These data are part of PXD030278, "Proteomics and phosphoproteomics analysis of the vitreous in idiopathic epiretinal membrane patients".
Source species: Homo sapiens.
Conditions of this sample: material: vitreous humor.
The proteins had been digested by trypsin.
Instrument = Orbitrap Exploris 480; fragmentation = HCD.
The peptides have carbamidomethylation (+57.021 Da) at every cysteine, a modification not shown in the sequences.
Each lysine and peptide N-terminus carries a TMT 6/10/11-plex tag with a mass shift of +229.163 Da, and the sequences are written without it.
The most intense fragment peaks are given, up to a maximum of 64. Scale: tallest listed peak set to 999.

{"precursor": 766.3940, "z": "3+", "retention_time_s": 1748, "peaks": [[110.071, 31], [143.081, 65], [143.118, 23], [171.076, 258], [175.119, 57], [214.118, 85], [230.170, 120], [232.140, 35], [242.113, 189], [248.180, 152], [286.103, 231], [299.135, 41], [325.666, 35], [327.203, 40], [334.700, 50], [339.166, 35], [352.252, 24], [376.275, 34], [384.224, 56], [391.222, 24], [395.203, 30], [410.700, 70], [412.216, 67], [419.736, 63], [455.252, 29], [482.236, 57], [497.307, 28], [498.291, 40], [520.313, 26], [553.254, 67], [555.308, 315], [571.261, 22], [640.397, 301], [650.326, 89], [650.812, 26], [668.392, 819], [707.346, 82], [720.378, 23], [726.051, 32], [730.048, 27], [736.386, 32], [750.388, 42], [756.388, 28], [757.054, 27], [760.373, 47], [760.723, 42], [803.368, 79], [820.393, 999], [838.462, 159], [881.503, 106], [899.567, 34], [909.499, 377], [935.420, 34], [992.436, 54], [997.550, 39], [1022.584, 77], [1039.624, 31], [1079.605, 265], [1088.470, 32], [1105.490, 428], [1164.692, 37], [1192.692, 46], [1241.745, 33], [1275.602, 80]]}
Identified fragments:
175.119	y1 +R
232.140	y2 +G
395.203	y3 +Y
482.236	y4 +S
650.326	y6 +PA
325.666	y6 2+
707.346	y7 +G
820.393	y8 +P[Oxidation]
410.700	y8 2+
935.420	y9 +D
992.436	y10 +G
1105.490	y11 +P[Oxidation]
553.254	y11 2+
1275.602	y13 +GL
498.291	b3 +GPN
555.308	b4 +G
668.392	b5 +L
838.462	b7 +P[Oxidation]G
909.499	b8 +A
1022.584	b9 +I
1079.605	b10 +G
1192.692	b11 +L
803.368	y8-NH3
1088.470	y11-NH3
640.397	a5
881.503	a8
1164.692	a11
760.723	precursor-NH3 3+
143.081	internal P[Oxidation]G-CO
171.076	internal P[Oxidation]G
242.113	internal P[Oxidation]GA
286.103	internal P[Oxidation]GD
339.166	internal P[Oxidation]GPA
412.216	internal P[Oxidation]GAIG
230.170	tag ion
Sequence: GPNGLP[Oxidation]GAIGLP[Oxidation]GDP[Oxidation]GPASYGR
Confidence: likely
Measured neutral mass: 2296.160 Da